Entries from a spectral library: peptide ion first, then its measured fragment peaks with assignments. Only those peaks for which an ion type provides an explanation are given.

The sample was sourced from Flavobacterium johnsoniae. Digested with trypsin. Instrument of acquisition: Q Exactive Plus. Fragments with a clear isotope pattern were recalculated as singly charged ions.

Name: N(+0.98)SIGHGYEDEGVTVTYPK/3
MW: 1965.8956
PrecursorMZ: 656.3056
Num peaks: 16
136.075 59 immonium Y
147.112 14 y1
173.127 8 int(SI-CO)
175.071 6 a2
187.072 7 int(EG)
201.122 19 int(SI)
244.165 67 y2
245.078 7 int(ED)
407.228 22 y3
508.276 33 y4
607.344 29 y5
708.390 100 y6
864.487 23 y8
974.380 22 b9
1103.431 10 b10
1160.454 58 b11
Confidence: highly likely